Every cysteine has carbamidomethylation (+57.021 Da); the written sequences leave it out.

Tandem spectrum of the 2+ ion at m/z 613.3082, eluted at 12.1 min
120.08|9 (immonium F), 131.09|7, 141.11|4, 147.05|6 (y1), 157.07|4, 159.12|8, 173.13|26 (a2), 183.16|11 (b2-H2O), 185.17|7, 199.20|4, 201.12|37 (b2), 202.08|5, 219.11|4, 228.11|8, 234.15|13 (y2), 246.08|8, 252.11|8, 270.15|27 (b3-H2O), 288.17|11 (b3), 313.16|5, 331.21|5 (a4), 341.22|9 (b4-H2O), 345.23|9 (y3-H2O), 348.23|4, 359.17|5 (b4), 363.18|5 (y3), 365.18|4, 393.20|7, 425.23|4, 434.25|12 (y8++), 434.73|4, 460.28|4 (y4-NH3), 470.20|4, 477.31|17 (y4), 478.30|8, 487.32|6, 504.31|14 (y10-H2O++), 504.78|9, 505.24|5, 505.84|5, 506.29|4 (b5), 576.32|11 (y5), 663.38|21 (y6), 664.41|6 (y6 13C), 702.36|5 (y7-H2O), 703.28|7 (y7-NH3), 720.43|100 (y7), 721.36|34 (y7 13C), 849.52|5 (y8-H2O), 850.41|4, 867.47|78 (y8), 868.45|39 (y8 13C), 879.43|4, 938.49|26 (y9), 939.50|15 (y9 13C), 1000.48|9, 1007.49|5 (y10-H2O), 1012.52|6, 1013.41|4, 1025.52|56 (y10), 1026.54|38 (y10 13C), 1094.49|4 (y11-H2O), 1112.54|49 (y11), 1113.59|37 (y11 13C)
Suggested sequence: ISSAFGSVNESK
How sure: almost certain, 99%
Mods: none
Molecular formula: C52H84N14O20
Matched intensity: 83%
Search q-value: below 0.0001
From protein: histidine kinase (Nmar_1349, A9A2K6)
Taxon: Nitrosopumilus maritimus
Precursor neutral mass: 1224.602 Da
Order taken from the database: none

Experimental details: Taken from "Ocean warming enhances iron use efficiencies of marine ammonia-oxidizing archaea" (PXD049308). Sample: Nitrosopumilus maritimus SCM1. Sample details: strain: SCM1; material: whole cells; medium: trace metal clean medium with 1 mM ammonia. Proteins were digested with trypsin. Mass spectrometer used: Orbitrap Fusion. Fragments were measured at unit resolution, so match them within 0.5 m/z.